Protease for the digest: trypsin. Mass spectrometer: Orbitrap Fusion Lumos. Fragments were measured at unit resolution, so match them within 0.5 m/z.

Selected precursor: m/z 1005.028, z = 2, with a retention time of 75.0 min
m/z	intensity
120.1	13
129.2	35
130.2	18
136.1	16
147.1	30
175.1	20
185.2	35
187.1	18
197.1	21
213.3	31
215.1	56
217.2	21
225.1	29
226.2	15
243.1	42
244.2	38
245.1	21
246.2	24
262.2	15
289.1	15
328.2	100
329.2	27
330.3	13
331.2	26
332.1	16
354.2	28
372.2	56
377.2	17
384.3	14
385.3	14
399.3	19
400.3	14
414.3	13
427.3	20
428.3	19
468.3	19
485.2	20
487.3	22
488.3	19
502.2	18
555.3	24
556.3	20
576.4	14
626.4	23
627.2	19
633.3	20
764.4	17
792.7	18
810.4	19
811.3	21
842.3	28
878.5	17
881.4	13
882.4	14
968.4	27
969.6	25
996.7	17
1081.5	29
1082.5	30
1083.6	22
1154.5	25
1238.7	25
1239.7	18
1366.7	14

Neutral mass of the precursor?
2008.041 Da, i.e. (m/z − 1.00728) × 2.

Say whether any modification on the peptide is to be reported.
Yes; carbamidomethylation on C6.

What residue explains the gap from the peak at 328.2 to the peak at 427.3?
Subtraction gives 99.1, which matches the residue mass of valine (V) (99.1).

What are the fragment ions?
147.1 [y1] | 331.2 [y3] | 468.3 [y4] | 555.3 [y5] | 810.4 [y8] | 881.4 [y9] | 968.4 [y10] | 1081.5 [y11] | 213.3 [b2] | 328.2 [b3] | 427.3 [b4] | 129.2 [y1-H2O] | 811.3 [b9-H2O] | 185.2 [a2] | 399.3 [a4] | 626.4 [y6 or b6-H2O]

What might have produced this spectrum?
VLDVGC(cam)GAGVLSAALASHSPK
Posterior probability: 99%
Also possible: -

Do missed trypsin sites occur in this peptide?
No missed sites.